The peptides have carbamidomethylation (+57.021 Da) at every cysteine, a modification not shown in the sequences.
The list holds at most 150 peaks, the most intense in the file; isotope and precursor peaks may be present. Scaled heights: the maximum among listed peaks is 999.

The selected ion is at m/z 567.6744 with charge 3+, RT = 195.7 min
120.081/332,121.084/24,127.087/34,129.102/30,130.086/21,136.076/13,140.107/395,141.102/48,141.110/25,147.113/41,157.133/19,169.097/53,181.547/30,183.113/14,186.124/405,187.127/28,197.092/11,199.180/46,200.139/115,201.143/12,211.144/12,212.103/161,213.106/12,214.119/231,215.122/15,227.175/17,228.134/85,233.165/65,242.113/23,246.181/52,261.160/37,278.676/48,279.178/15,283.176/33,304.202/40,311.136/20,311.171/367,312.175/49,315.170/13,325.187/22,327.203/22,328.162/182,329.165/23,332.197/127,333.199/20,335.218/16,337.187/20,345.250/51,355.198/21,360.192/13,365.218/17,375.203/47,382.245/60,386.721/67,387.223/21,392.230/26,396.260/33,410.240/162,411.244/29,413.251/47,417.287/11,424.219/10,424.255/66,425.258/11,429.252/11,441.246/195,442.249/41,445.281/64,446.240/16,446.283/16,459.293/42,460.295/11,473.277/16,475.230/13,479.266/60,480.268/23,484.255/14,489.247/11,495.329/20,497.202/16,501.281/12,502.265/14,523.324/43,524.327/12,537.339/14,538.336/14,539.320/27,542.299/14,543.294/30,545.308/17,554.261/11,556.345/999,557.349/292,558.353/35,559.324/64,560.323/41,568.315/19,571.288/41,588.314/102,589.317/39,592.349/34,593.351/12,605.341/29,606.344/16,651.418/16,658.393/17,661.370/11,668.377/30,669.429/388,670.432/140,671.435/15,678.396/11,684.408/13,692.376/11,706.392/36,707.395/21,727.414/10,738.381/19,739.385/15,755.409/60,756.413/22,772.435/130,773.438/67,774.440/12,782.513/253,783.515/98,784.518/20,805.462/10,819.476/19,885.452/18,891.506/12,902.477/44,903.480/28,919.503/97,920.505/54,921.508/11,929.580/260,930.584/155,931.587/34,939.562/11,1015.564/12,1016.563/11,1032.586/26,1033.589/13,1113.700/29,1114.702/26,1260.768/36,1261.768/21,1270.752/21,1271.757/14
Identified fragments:
y1 147.113
y2 246.181
y3 345.250
y4 459.293
y5 556.345
y5^2 278.676
y6 669.429
y6^2 335.218
y7 782.513
y8 929.580
y9 1113.700
y10 1260.768
b2 214.119
b3 328.162
b4 441.246
b5 588.314
b6 772.435
b6^2 386.721
b7 919.503
b8 1032.586
y1-H2O 129.102
y1-NH3 130.086
y5-NH3 539.320
b2-NH3 197.092
b3-NH3 311.136
b4-NH3 424.219
b5-NH3 571.288
b6-NH3 755.409
b7-NH3 902.477
b8-NH3 1015.564
a2 186.124
a4 413.251
a5 560.323
a7 891.506
int II-CO 199.180
int NI-CO 200.139
int IP 211.144
int PN 212.103
int II 227.175
int NI 228.134
int IF-CO 233.165
int IF 261.160
int FK[Propionyl]-CO 304.202
int PNV 311.171
int IPN 325.187
int VNI 327.203
int FK[Propionyl] 332.197
int NIF 375.203
int PNVV 410.240
int IPNV 424.255
int IFK[Propionyl] 445.281
int FK[Propionyl]F 479.266
int NIFK[Propionyl] 559.324
int IFK[Propionyl]F 592.349
imm(F) 120.081
imm(F) isotope 121.084
a2 isotope 187.127
int NI-CO isotope 201.143
int PN isotope 213.106
b2 isotope 215.122
y5^2 isotope 279.178
int PNV isotope 312.175
b3 isotope 329.165
int FK[Propionyl] isotope 333.199
b6^2 isotope 387.223
int PNVV isotope 411.244
int IPNV isotope 425.258
b4 isotope 442.249
int IFK[Propionyl] isotope 446.283
y4 isotope 460.295
int FK[Propionyl]F isotope 480.268
y5 isotope 557.349
y5 2nd isotope 558.353
b5 isotope 589.317
int IFK[Propionyl]F isotope 593.351
y6 isotope 670.432
y6 2nd isotope 671.435
b6-NH3 isotope 756.413
b6 isotope 773.438
b6 2nd isotope 774.440
y7 isotope 783.515
y7 2nd isotope 784.518
b7-NH3 isotope 903.480
b7 isotope 920.505
b7 2nd isotope 921.508
y8 isotope 930.584
y8 2nd isotope 931.587
b8-NH3 isotope 1016.563
b8 isotope 1033.589
y9 isotope 1114.702
y10 isotope 1261.768
Sequence: NVNIFK[Propionyl]FIIPNVVK
Certainty: high, 90%
Mods: propionylation on K6
Molecular formula: C83H133N19O19
Error: -0.7 ppm
Share of listed intensity explained: 83%
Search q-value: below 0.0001
Taxon: Homo sapiens
Observed mass: 1700.001 Da
Stretches of unproven order: N1-V2

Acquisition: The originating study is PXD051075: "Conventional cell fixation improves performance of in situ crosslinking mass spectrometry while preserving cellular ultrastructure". Species in the dataset: Escherichia coli and Homo sapiens. Conditions of this sample: strain: A549; material: cells; treatment: no fixation; dose: 1 mM labeling reagent; time: 30 min labeling; medium: Ham's F-12K with 10% FBS. The proteins were cleaved with trypsin. Instrument = Orbitrap Eclipse; fragmentation = HCD.